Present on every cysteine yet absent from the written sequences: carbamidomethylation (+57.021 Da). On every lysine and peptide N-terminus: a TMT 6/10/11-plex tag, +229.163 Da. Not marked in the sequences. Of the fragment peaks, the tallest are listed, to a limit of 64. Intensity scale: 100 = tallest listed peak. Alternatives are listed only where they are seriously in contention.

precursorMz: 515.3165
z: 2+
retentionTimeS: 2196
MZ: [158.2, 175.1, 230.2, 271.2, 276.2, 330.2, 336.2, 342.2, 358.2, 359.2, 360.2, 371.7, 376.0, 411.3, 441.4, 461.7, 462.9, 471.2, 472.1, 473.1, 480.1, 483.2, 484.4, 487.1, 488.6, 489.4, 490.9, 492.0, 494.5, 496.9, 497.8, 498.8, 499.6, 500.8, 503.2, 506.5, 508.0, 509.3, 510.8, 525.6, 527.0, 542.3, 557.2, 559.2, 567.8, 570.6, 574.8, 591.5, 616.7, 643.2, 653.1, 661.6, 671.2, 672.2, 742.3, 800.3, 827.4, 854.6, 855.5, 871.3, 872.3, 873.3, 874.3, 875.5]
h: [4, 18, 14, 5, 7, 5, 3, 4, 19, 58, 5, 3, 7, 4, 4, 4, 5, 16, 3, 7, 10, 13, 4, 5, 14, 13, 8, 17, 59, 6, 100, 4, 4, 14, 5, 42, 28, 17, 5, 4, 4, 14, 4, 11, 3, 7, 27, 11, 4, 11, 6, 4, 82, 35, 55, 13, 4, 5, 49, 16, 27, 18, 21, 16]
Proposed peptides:
- QIAEALR, probability 95%
PTMs: only the fixed ones; Chemical formula: C42[13C]4H81N12[15N]O13; Calculated mass: 1028.6181 Da; Mass error: +0.3 ppm; Intensity explained: 29%; Backbone bonds with an ion: 6 of 6; Observed mass: 1028.618 Da; Order taken from the database: none
Fragment annotation:
* 175.1 = y1
* 359.2 = y3
* 559.2 = y5
* 358.2 = b1
* 542.3 = b3
* 742.3 = b5
* 855.5 = b6
* 342.2 = y3-NH3
* 330.2 = a1
* 471.2 = b2 or y4-NH3
* 506.5 = p-H2O++
* 360.2 = y3 isotope

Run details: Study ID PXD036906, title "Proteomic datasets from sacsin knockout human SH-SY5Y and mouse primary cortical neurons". Biological source: Mus musculus. Digested with trypsin. Fragmentation was done with CID. The fragment scans are low resolution (about ±0.5 m/z).